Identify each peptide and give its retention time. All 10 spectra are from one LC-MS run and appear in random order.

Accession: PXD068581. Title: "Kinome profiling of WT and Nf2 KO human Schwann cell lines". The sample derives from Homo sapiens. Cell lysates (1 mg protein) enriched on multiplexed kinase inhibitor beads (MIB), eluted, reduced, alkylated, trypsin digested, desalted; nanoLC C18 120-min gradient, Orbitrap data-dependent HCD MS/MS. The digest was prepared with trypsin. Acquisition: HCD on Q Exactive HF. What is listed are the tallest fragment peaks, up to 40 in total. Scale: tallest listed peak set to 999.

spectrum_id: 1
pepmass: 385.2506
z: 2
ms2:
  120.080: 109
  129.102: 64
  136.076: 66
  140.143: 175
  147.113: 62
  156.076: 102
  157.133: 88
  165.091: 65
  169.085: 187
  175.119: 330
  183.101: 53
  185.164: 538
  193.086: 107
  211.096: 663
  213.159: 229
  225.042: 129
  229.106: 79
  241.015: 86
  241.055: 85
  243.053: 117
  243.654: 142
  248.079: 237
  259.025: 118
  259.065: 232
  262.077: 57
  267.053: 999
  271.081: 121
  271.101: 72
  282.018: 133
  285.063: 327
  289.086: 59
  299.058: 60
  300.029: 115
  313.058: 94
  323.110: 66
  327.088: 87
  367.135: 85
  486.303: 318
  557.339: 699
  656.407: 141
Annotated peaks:
- y1 +R, 175.119
- y4 +PTL, 486.303
- y4++, 243.654
- y5 +A, 557.339
- y6 +V, 656.407
- b2 +LV, 213.159
- a2, 185.164
Leading candidate: LVAPTLR [probable, 95%]
Elution time: 45.0 minutes

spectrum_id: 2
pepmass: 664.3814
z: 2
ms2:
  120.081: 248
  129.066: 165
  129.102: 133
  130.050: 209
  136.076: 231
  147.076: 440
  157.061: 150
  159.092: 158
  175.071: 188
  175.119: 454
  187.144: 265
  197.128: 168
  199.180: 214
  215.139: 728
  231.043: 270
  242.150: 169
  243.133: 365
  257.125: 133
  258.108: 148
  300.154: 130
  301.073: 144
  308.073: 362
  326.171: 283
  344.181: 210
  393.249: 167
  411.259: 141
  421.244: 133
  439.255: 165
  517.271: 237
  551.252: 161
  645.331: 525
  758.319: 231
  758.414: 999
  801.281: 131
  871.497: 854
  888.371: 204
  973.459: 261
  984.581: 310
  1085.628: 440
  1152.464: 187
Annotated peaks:
- y1 +R, 175.119
- y4 +QVD, 517.271
- y5 +Q, 645.331
- y6 +L, 758.414
- y7 +L, 871.497
- y8 +L, 984.581
- y9 +T, 1085.628
- b2 +EL, 243.133
- b3 +T, 344.181
- b3-H2O, 326.171
- b4-H2O, 439.255
- a2, 215.139
- internal-LQ, 242.150
- internal-QQ, 257.125
Leading candidate: ELTLLLQQVDR [confident, 99%]
Elution time: 93.3 minutes

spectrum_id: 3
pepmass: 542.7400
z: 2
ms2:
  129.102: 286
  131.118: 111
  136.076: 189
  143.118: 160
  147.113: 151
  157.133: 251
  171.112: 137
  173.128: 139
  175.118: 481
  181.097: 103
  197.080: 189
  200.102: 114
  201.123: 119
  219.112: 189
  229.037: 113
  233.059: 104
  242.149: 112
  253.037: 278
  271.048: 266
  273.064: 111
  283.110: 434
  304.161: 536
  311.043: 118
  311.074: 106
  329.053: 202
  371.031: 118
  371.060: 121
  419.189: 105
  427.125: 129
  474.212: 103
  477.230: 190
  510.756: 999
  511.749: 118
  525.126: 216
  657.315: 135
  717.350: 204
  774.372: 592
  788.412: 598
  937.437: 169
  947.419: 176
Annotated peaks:
- y1 +R, 175.118
- y2 +E, 304.161
- y3 +D, 419.189
- y6 +GQI, 717.350
- y7 +G, 774.372
- y8 +Y, 937.437
- a2, 283.110
- immonium Y, 136.076
Leading candidate: M[Oxidation]YGGQIDER [confident, 99%]
Elution time: 27.5 minutes

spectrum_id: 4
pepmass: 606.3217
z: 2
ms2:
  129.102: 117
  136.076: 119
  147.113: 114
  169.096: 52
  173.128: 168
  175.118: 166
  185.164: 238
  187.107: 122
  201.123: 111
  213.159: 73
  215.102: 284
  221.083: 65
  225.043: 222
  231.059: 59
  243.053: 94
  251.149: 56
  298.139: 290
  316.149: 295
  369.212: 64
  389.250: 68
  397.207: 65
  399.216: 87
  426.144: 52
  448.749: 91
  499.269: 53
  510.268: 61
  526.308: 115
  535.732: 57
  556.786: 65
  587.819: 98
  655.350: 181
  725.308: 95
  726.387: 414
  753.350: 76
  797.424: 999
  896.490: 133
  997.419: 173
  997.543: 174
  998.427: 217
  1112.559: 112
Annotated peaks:
- y1 +R, 175.118
- y3 +LT, 389.250
- y4 +H, 526.308
- y5 +E, 655.350
- y6 +A, 726.387
- y7 +A, 797.424
- y7++, 399.216
- y8 +V, 896.490
- y8++, 448.749
- y9 +T, 997.543
- y9++, 499.269
- y10 +D, 1112.559
- y10++, 556.786
- b2 +VD, 215.102
- b3 +T, 316.149
- b3-H2O, 298.139
- b4-H2O, 397.207
- a2, 187.107
- internal-TV-CO, 173.128
- internal-TV, 201.123
- internal-HL, 251.149
Leading candidate: VDTVAAEHLTR [confident, 99%]
Elution time: 33.4 minutes

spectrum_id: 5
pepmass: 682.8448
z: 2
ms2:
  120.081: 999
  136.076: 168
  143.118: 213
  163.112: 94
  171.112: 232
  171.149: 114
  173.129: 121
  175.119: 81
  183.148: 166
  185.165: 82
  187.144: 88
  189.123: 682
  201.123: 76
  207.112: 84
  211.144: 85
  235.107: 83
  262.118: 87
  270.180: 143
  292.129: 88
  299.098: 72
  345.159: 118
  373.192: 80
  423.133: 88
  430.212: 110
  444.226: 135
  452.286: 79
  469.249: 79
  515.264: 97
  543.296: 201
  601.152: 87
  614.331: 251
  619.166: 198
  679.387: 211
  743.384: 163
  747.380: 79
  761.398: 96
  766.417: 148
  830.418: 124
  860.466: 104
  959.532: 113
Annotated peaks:
- y2 +LG, 189.123
- b2 +AV, 171.112
- b3 +V, 270.180
- b4 +C[Carbamidomethyl], 430.212
- b5 +L, 543.296
- b6 +A, 614.331
- b7 +F, 761.398
- b7-H2O, 743.384
- a2, 143.118
- internal-FN, 262.118
- internal-C[Carbamidomethyl]LA, 345.159
- internal-VC[Carbamidomethyl]L, 373.192
- internal-VC[Carbamidomethyl]LA, 444.226
- immonium F, 120.081
Leading candidate: AVVC[Carbamidomethyl]LAFNDSVLG [confident, 99%]
Elution time: 114.0 minutes

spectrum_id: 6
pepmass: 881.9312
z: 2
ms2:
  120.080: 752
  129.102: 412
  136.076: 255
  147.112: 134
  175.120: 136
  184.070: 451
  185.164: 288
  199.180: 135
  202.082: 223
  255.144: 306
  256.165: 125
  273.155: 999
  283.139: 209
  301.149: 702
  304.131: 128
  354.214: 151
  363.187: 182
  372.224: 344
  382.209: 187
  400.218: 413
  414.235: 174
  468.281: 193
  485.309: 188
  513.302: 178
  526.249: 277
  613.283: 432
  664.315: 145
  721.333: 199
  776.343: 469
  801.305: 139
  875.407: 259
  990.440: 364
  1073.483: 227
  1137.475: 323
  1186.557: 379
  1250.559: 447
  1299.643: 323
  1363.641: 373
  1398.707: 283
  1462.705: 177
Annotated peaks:
- y1 +K, 147.112
- y3 +SE, 363.187
- y4 +Y, 526.249
- y5 +S, 613.283
- y6 +Y, 776.343
- y7 +V, 875.407
- y8 +D, 990.440
- y9 +M[Oxidation], 1137.475
- y10 +I, 1250.559
- y11 +I, 1363.641
- y12 +V, 1462.705
- b3 +GSG, 202.082
- b4 +V, 301.149
- b5 +V, 400.218
- b6 +I, 513.302
- y1-H2O, 129.102
- y9-CH4SO, 1073.483
- y10-CH4SO, 1186.557
- y11-CH4SO, 1299.643
- y12-CH4SO, 1398.707
- b3-H2O, 184.070
- b4-H2O, 283.139
- b5-H2O, 382.209
- a4, 273.155
- a5, 372.224
- a6, 485.309
- internal-GVV, 256.165
- immonium Y, 136.076
Leading candidate: GSGVVIIM[Oxidation]DVYSYSEK [confident, 99%]
Elution time: 92.3 minutes

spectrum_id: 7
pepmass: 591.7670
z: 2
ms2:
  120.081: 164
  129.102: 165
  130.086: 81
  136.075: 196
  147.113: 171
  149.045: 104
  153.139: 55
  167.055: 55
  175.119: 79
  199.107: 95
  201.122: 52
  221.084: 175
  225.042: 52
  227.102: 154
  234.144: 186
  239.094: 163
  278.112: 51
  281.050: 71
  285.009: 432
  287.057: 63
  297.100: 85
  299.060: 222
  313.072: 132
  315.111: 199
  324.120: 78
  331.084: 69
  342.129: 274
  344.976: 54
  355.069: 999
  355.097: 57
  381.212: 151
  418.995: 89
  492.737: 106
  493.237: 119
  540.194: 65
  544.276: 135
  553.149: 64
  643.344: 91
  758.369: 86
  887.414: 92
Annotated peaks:
- y1 +K, 147.113
- y2 +S, 234.144
- y3 +F, 381.212
- y4 +Y, 544.276
- y5 +V, 643.344
- y6 +D, 758.369
- y7 +E, 887.414
- y8++ +P, 492.737
- b5, 540.194
- y1-H2O, 129.102
- y1-NH3, 130.086
- b3-H2O, 278.112
- internal-PED-H2O, 324.120
- internal-PED, 342.129
- immonium F, 120.081
- immonium Y, 136.075
- y8++ M+1, 493.237
Leading candidate: [Gln->pyro-Glu]-QSPEDVYFSK [confident, 99%]
Elution time: 76.9 minutes

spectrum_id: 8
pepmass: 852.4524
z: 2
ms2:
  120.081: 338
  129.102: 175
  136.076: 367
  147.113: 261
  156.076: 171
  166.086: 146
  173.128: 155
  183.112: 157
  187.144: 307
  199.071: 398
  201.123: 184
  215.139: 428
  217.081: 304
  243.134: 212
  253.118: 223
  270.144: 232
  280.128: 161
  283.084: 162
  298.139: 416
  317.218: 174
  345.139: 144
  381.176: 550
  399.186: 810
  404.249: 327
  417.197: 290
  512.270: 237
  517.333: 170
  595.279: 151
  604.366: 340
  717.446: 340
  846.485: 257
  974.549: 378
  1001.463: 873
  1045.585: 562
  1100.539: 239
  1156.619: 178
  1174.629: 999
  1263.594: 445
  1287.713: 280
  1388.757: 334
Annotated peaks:
- y1 +K, 147.113
- y3 +AV, 317.218
- y4 +S, 404.249
- y5 +L, 517.333
- y6 +S, 604.366
- y7 +L, 717.446
- y8 +E, 846.485
- y9 +Q, 974.549
- y10 +A, 1045.585
- y11 +E, 1174.629
- y12 +I, 1287.713
- y13 +T, 1388.757
- b2 +ES, 217.081
- b4 +VT, 417.197
- b10, 1100.539
- y1-H2O, 129.102
- y11-H2O, 1156.619
- b2-H2O, 199.071
- b3-H2O, 298.139
- b4-H2O, 399.186
- b5-H2O, 512.270
- internal-VT-CO, 173.128
- internal-VT-H2O, 183.112
- internal-TI-CO, 187.144
- internal-VT, 201.123
- internal-TI, 215.139
- internal-IE, 243.134
Leading candidate: ESVTIEAQELSLSAVK [confident, 99%]
Elution time: 89.1 minutes

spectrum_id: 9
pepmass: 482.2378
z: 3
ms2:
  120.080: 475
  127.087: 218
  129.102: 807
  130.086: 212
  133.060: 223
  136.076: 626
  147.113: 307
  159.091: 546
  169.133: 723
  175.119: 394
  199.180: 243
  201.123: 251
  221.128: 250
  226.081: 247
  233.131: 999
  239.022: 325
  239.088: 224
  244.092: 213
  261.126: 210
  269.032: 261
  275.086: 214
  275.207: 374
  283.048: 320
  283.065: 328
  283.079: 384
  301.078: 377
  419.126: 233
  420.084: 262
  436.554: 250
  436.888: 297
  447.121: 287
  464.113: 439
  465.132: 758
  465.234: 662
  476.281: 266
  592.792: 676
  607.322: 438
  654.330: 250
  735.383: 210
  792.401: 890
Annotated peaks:
- y1 +R, 175.119
- y4 +TVT, 476.281
- y5 +M, 607.322
- y6 +Q, 735.383
- y7 +G, 792.401
- y8++ +H, 465.234
- y11++ +GPT, 592.792
- b2 +M[Oxidation]I, 261.126
- a2, 233.131
Leading candidate: M[Oxidation]IGPTHGQMTVTR [confident, 99%]
Elution time: 32.5 minutes

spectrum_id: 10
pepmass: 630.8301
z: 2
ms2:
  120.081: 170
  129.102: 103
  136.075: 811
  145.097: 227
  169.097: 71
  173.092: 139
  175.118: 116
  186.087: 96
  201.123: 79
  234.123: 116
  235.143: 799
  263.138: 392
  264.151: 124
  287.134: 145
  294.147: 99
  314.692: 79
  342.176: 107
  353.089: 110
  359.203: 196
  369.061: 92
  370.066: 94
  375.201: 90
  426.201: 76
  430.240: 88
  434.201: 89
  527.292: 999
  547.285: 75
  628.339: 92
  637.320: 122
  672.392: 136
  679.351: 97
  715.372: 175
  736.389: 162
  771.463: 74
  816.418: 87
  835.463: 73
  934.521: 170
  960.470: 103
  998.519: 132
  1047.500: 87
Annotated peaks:
- y2 +M[Oxidation]K, 294.147
- y5 +TEL, 637.320
- y6 +V, 736.389
- y7 +V, 835.463
- y8 +Y, 998.519
- b2 +YV, 263.138
- b3 +Y, 426.201
- y1-H2O, 129.102
- y6-CH4SO, 672.392
- y7-CH4SO, 771.463
- y8-CH4SO, 934.521
- a2, 235.143
- immonium Y, 136.075
Leading candidate: YVYVVTELM[Oxidation]K [confident, 99%]
Elution time: 70.8 minutes